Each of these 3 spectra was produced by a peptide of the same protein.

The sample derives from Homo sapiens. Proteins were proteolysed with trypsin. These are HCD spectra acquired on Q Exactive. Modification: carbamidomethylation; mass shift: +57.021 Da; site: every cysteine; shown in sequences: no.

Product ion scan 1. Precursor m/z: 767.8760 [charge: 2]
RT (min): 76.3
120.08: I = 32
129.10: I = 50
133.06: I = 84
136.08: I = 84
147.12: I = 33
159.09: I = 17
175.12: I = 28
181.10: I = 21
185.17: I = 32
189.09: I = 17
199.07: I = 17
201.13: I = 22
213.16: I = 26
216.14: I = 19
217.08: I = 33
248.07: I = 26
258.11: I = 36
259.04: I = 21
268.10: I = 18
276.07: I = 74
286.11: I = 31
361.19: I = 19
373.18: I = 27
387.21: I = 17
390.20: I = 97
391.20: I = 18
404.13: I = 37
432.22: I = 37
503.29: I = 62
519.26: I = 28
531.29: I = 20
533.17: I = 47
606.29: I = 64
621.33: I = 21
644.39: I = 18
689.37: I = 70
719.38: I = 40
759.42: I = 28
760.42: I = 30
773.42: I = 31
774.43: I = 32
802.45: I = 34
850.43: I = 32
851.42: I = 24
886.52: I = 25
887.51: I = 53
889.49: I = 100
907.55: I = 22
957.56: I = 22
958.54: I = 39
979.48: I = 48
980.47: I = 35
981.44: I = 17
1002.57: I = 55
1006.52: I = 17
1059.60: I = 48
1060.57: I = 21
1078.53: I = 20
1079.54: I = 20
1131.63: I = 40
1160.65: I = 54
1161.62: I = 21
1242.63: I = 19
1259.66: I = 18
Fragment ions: 147.12 is y1+ +K, 390.20 is y3+ +NE, 503.29 is y4+ +I, 689.37 is y5+ +W, 802.45 is y6+ +L, 889.49 is y7+ +S, 1002.57 is y8+ +L, 1131.63 is y9+ +E, 1259.66 is y10+ +Q, 276.07 is b2+ +DC, 404.13 is b3+ +Q, 533.17 is b4+ +E, 129.10 is y1-H2O+, 373.18 is y3-NH3+, 1242.63 is y10-NH3+, 621.33 is y10-H2O++, 248.07 is a2+, 387.21 is int(SLW), 159.09 is immonium W
Leading candidate: DCQELSLWINEK 0.99

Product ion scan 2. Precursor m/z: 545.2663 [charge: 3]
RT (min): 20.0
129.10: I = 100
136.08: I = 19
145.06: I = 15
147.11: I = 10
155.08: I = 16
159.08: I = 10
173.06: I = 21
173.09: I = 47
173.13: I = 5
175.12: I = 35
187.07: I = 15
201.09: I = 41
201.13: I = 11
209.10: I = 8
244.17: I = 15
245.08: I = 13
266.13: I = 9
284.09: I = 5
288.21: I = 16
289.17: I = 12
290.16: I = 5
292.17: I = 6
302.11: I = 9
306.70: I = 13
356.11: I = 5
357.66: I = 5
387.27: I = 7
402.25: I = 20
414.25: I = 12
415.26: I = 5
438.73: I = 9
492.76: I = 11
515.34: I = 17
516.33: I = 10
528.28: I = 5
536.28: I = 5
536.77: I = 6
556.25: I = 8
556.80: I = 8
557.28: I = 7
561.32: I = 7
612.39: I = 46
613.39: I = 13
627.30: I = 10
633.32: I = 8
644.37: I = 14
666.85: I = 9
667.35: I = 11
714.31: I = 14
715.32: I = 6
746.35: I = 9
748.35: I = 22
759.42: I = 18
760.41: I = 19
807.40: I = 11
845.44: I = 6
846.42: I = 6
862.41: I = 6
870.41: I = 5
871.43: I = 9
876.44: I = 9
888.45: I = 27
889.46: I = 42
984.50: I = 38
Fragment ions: 175.12 is y1+ +R, 288.21 is y2+ +I, 387.27 is y3+ +V, 515.34 is y4+ +Q, 612.39 is y5+ +P, 306.70 is y5++, 984.50 is y8+ +PCD, 556.80 is y9++ +K, 666.85 is y11++ +GY, 173.06 is b2+ +DG, 284.09 is b3-H2O+, 145.06 is a2+, 136.08 is immonium Y, 667.35 is y11++ isotope
Leading candidate: DGEGYKPCDPQVIR 0.99

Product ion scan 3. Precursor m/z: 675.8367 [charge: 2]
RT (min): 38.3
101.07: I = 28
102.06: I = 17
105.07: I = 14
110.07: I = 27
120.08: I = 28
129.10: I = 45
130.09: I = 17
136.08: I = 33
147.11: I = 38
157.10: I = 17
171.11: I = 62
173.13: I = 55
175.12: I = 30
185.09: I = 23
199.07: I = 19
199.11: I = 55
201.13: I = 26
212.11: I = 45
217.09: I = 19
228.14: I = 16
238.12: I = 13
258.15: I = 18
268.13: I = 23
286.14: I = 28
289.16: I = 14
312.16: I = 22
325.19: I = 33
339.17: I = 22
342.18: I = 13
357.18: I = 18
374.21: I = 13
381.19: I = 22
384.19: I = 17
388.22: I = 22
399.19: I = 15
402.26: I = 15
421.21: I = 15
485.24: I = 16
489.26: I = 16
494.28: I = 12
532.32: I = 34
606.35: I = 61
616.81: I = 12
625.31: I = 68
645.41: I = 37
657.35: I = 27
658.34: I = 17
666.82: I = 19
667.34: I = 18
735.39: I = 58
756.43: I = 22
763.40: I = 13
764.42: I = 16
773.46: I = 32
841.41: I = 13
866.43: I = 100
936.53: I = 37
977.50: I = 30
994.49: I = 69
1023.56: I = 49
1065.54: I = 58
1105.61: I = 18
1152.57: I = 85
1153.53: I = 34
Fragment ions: 175.12 is y1+ +R, 289.16 is y2+ +N, 606.35 is y5+ +GFL, 735.39 is y6+ +E, 866.43 is y7+ +M, 994.49 is y8+ +Q, 1065.54 is y9+ +A, 1152.57 is y10+ +S, 625.31 is y11++ +P, 199.11 is b2+ +TP, 286.14 is b3+ +S, 357.18 is b4+ +A, 485.24 is b5+ +Q, 268.13 is b3-H2O+, 339.17 is b4-H2O+, 171.11 is a2+, 258.15 is a3+, 384.19 is int(PSAQ), 101.07 is immonium Q, 102.06 is immonium E, 120.08 is immonium F
Leading candidate: TPSAQMEGFLNR 0.99

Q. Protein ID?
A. Spectrin beta chain, non-erythrocytic 1 (SPTBN1, Q01082).